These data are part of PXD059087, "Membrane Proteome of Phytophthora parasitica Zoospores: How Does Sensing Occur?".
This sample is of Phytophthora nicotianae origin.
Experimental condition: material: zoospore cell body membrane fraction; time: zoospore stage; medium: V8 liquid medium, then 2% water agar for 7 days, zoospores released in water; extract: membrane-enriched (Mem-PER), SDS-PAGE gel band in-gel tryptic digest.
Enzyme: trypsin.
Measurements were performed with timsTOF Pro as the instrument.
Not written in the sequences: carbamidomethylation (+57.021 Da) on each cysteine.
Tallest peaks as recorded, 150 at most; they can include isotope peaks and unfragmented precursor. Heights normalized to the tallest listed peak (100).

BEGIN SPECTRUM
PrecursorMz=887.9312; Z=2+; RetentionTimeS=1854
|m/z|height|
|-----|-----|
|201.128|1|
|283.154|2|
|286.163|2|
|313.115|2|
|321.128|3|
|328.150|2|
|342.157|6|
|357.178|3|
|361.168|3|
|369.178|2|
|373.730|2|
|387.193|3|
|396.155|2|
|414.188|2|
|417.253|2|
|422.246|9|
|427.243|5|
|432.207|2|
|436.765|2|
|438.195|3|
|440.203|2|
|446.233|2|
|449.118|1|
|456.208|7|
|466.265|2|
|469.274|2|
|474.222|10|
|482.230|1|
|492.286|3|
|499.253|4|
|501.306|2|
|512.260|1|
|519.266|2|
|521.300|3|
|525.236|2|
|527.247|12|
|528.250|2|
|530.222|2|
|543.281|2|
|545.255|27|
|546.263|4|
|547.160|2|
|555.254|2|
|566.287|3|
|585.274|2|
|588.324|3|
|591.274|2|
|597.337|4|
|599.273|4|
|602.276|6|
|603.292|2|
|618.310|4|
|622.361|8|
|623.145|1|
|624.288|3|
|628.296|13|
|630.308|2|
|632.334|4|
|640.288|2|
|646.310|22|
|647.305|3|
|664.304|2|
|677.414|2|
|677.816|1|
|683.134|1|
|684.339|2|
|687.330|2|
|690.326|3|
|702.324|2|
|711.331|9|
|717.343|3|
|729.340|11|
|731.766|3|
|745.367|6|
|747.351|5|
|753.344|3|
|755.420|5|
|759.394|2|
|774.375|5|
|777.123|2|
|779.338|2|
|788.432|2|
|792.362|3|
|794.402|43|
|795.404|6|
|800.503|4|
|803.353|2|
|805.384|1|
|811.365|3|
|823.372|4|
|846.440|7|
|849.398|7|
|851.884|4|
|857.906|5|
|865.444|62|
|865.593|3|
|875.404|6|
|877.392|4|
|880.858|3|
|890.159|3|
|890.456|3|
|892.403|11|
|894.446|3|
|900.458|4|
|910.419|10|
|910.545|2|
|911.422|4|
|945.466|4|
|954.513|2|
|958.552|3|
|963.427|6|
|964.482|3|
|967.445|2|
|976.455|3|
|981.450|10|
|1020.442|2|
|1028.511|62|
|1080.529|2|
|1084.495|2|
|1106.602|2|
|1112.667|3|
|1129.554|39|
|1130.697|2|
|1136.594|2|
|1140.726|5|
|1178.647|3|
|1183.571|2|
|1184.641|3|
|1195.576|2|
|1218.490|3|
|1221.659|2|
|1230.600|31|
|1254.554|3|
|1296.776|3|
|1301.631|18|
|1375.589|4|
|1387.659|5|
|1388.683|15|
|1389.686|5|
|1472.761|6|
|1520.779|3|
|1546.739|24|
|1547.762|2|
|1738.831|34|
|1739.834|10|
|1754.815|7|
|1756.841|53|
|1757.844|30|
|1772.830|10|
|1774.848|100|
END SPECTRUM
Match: DLGTSATTYAGDTVFGAK
ID confidence: 0.99
Mods: none | Chemical formula: C77H119N19O29 | Precursor error: +3.2 ppm | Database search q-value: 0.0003 | Precursor neutral mass: 1773.848 Da | Order taken from the database: D1-L2, G11-D12, F15-K18
Explained peaks: a2 (201.128) | b4-H2O (369.178) | b4 (387.193) | y4 (422.246) | b5-H2O (456.208) | b5 (474.222) | y5 (521.300) | b6-H2O (527.247) | b6-H2O iso1 (528.250) | b6 (545.255) | b6 iso1 (546.263) | a7 (618.310) | y6 (622.361) | b7-H2O (628.296) | b7 (646.310) | b8-H2O (729.340) | y15++ (745.367) | b8 (747.351) | y8 (794.402) | y8 iso1 (795.404) | y9 (865.444) | b9-H2O (892.403) | b9 (910.419) | b9 iso1 (911.422) | b10-H2O (963.427) | b10 (981.450) | y10 (1028.511) | y11 (1129.554) | y12 (1230.600) | b13 (1254.554) | y13 (1301.631) | y14 (1388.683) | y14 iso1 (1389.686) | y16 (1546.739) | precursor (1774.848)